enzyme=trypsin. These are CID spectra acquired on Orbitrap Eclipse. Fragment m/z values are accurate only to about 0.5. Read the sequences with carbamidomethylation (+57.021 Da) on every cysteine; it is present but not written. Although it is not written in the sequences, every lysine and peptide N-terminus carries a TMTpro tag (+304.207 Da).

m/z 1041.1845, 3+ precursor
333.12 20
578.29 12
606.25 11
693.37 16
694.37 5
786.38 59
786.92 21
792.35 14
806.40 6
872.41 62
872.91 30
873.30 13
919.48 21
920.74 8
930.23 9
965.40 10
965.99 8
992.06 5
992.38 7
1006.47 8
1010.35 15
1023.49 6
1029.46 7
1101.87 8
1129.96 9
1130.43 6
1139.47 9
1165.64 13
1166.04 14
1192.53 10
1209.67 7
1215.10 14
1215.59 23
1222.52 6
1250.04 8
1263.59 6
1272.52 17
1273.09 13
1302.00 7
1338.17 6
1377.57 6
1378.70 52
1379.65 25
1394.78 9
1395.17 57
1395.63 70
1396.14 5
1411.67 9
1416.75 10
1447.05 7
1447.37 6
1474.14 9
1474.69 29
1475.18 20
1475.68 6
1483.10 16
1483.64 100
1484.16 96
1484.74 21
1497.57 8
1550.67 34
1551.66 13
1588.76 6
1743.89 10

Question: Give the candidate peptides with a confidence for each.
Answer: GTDDLISGEADGDKEFASVSADGTR, 99%

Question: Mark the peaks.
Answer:
333.12 y(3)
578.29 b(3)
606.25 y(6)
693.37 b(4)
694.37 b(4) isotope
786.38 y(12)^2
792.35 y(8)
806.40 b(5)
872.41 y(14)^2
919.48 b(6)
930.23 y(15)^2
965.40 y(16)^2
992.06 b(14)^2
1006.47 b(7)
1010.35 y(10)
1101.87 y(19)^2
1129.96 b(16)^2
1139.47 y(11)
1166.04 b(17)^2
1192.53 b(9)
1215.59 y(21)^2
1263.59 b(10)
1272.52 y(22)^2
1302.00 b(20)^2
1338.17 b(21)^2
1378.70 b(11)
1379.65 b(11) isotope
1395.63 b(22)^2
1474.69 b(24)^2
1550.67 b(13)
1551.66 b(13) isotope
1743.89 y(14)

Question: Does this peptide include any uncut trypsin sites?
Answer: It contains 1, located after K14.

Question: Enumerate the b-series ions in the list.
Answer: b3, b4, b5, b6, b7, b9, b10, b11, b13, b14, b16, b17, b20, b21, b22 and b24.